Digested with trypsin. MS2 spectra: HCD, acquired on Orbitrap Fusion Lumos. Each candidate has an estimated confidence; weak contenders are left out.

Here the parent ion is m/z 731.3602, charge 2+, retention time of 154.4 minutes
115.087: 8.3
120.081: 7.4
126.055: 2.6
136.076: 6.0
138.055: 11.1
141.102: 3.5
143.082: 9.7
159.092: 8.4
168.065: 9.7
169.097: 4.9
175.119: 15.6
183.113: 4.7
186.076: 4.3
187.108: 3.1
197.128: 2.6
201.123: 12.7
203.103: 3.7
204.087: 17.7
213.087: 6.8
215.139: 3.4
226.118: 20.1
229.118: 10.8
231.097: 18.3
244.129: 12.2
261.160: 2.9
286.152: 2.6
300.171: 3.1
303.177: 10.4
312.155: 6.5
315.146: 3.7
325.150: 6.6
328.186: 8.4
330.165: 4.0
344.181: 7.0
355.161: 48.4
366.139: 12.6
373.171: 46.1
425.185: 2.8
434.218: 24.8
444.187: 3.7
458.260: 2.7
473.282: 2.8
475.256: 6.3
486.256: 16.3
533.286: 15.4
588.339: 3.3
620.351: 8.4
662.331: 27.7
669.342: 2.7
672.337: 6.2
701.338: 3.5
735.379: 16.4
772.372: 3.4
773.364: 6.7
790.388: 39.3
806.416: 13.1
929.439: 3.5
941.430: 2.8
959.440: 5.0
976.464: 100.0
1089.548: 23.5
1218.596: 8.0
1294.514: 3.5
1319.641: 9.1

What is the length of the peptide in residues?
Residue count: 11.

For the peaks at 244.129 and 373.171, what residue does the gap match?
Gap of 129.042 observed, consistent with residue mass 129.043 for glutamate (E).

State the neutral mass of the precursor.
Computed: 1460.706 Da. Method: (m/z − 1.00728) × 2.

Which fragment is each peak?
115.087 a1+, 143.082 b1+, 159.092 imm(W), 175.119 y1+, 201.123 int EV-CO, 203.103 int TE-CO, 213.087 int TE-H2O, 226.118 b2-H2O+, 229.118 int EV, 231.097 int TE, 244.129 b2+, 286.152 y2-NH3+, 300.171 int IW, 303.177 y2+, 315.146 int WQ, 344.181 int TEI, 355.161 b3-H2O+, 373.171 b3+, 434.218 y3+, 444.187 int WQE, 458.260 a4+, 486.256 b4+, 533.286 y4+, 662.331 y5+, 672.337 b5+, 772.372 y6-H2O+, 773.364 y6-NH3+, 790.388 y6+, 929.439 b7+, 959.440 y7-NH3+, 976.464 y7+, 1089.548 y8+, 1218.596 y9+, 1319.641 y10+

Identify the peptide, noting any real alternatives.
[Carbamyl]-VTEIWQEVMQR - 90%

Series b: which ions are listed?
b1, b2, b3, b4, b5 and b7.

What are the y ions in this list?
y1, y2, y3, y4, y5, y6, y7, y8, y9 and y10.

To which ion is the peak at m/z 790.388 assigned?
At m/z 790.388 the ion is y6+, which denotes the last 6 residues (QEVMQR), charge 1+.

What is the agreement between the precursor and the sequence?
m/z (calc) = 731.3614; error = -1.6 ppm.